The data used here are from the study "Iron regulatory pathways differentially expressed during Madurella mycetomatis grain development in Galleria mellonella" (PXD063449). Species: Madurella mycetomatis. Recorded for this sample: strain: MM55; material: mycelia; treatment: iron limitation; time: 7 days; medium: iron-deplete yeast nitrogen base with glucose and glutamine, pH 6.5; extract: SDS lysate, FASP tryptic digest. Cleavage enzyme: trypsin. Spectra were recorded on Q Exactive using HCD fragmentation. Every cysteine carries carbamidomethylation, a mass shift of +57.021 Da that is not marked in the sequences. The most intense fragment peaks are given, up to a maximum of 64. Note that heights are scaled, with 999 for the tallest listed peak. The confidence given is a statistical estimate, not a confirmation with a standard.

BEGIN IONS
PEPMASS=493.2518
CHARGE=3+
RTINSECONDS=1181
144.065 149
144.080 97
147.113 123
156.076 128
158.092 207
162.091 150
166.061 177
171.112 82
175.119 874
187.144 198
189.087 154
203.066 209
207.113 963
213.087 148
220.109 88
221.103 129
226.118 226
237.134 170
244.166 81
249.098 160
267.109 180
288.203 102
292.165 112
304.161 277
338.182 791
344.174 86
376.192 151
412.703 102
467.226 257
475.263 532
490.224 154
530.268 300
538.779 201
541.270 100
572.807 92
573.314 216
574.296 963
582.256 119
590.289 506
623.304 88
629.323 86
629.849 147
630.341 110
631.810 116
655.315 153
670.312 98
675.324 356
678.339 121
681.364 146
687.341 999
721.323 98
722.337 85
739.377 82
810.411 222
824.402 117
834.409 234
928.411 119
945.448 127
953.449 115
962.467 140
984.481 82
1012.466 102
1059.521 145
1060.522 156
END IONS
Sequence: KSDAPQLRDEYR
Reliability: confident
PTMs: none | Elemental formula: C62H100N20O22 | Calculated mass: 1476.7321 Da | Backbone bonds with an ion: 8 of 11 | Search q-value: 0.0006 | Protein match: non-specific serine/threonine protein kinase (MMYC01_208878, A0A175VTR5) | Position in protein: 47-58 | Precursor neutral mass: 1476.734 Da | Order taken from the database: P5-R8
Peak annotations: [(158.092, "y1-17"), (175.119, "y1"), (338.182, "y2"), (467.226, "y3"), (530.268, "y8-17(2+)"), (538.779, "y8(2+)"), (574.296, "y9(2+)"), (582.256, "y4"), (623.304, "y10-17(2+)"), (631.810, "y10(2+)"), (675.324, "y11(2+)"), (721.323, "y5-17"), (739.377, "precursor(2+)"), (834.409, "y6-17"), (962.467, "y7-17"), (1059.521, "y8-17"), (1060.522, "y8-17+i")]